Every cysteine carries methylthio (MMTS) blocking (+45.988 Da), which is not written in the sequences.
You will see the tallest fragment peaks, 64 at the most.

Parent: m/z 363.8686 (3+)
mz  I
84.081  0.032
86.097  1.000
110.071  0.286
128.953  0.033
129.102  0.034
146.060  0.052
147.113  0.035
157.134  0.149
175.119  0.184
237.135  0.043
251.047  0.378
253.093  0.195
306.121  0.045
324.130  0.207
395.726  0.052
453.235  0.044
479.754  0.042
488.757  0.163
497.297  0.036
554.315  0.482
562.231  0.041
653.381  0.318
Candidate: IADHVGGHKR
Match confidence: almost certain, 99%
Other possibilities: none in contention
Chemical formula: C46H76N18O13
Error: +0.0 ppm
Share of listed intensity explained: 84%
Cleavages seen: 7 of 9
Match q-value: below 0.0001
Protein: Chromatin structure-remodeling complex protein RSC8 (RSC8, P43609)
Protein positions: 337-346
Species: Saccharomyces cerevisiae
Neutral mass: 1088.584 Da
Order not fixed by the main ion series: G7-K9
Peak assignments:
y1: 175.119
y4: 497.297
y5: 554.315
y6: 653.381
y7++: 395.726
y8++: 453.235
y9++: 488.757
y9-H2O++: 479.754
a2: 157.134
int. HV: 237.135
int. DH: 253.093
int. ADH: 324.130
immonium K-NH3: 84.081
immonium L/I: 86.097
immonium H: 110.071

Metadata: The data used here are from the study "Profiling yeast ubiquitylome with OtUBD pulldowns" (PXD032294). Origin (species): Saccharomyces cerevisiae. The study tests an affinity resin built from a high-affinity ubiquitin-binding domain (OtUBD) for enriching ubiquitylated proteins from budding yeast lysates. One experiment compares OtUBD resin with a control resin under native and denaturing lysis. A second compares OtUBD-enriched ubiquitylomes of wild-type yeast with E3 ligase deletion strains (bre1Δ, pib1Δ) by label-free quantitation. Conditions of this sample: material: whole cell lysate, affinity pulldown eluate; medium: YPD; time: mid-exponential phase. The proteins had been digested by trypsin. Tandem mass spectra were obtained on Q Exactive.